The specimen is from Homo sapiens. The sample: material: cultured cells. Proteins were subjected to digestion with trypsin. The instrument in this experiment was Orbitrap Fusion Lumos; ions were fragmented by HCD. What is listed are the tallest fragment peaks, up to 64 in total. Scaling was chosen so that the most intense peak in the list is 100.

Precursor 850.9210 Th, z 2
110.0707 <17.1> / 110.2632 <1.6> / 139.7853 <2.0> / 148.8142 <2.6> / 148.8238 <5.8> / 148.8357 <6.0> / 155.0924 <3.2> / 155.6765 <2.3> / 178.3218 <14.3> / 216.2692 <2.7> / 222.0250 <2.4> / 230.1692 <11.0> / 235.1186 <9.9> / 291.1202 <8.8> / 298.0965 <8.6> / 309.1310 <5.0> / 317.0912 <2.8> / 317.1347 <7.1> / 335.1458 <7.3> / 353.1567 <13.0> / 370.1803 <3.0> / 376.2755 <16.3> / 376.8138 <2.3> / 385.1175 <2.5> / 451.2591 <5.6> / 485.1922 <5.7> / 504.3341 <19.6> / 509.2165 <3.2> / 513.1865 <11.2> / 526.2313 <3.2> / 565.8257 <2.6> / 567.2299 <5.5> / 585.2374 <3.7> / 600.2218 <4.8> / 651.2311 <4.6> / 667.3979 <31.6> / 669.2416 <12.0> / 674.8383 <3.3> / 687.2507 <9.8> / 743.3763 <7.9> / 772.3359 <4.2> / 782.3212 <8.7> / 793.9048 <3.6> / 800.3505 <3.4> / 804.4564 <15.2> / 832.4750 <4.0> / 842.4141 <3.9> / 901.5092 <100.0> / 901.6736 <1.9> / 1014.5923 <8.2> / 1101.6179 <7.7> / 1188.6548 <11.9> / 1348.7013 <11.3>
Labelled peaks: y1 +K[TMT6plex] at 376.2755, y2 +Q at 504.3341, y3 +Y at 667.3979, y4 +H at 804.4564, y5 +P at 901.5092, y6 +L at 1014.5923, y7 +S at 1101.6179, y8 +S at 1188.6548, y10 2+ +HC[Carbamidomethyl] at 743.3763, y11 2+ +T at 793.9048, b3 +NTH at 353.1567, b4 +C[Carbamidomethyl] at 513.1865, b5 +S at 600.2218, b6 +S at 687.2507, b3-H2O at 335.1458, b6-H2O at 669.2416, b7-H2O at 782.3212, b9-NH3 2+ at 509.2165, a4 at 485.1922, prec-NH3 2+ at 842.4141, int PH at 235.1186, int HC[Carbamidomethyl] at 298.0965, Imm-H at 110.0707, whole tag at 230.1692
Proposed peptides:
* NTHC[Carbamidomethyl]SSLPHYQK[TMT6plex] | near certain
Theoretical neutral mass: 1699.8303 Da
Matched intensity: 73%
Backbone bonds with an ion: 11 of 11
Protein's organism: Homo sapiens
Precursor neutral mass: 1699.827 Da
Order taken from the database: none